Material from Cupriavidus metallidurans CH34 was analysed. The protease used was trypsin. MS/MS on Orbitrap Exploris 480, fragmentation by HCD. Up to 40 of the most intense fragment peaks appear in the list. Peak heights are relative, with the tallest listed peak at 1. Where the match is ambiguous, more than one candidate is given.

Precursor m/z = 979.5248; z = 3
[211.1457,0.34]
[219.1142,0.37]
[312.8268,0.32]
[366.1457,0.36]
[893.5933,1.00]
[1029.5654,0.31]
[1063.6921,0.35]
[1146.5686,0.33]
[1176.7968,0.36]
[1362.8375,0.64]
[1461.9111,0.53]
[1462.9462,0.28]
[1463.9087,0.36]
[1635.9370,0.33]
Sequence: FAM[Oxidation]LYANTDFDAVVADLGLPLIVKPAR, probability 0.90
Molecular formula: C136H214N32O38S
Theoretical neutral mass: 2935.5518 Da
Mass error: +0.3 ppm
Matched intensity: 67%
Bonds covered: 7 of 26
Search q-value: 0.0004
Source protein: D-alanine--D-alanine ligase (ddl, Q1LIM8)
Species: Cupriavidus metallidurans
Precursor neutral mass: 2935.553 Da
What each peak is:
[211.1457,0.34] internal-LP
[219.1142,0.37] b2
[312.8268,0.32] ?
[366.1457,0.36] b3
[893.5933,1.00] y8
[1029.5654,0.31] ?
[1063.6921,0.35] y10
[1146.5686,0.33] ?
[1176.7968,0.36] y11
[1362.8375,0.64] y13
[1461.9111,0.53] y14
[1462.9462,0.28] ?
[1463.9087,0.36] ?
[1635.9370,0.33] ?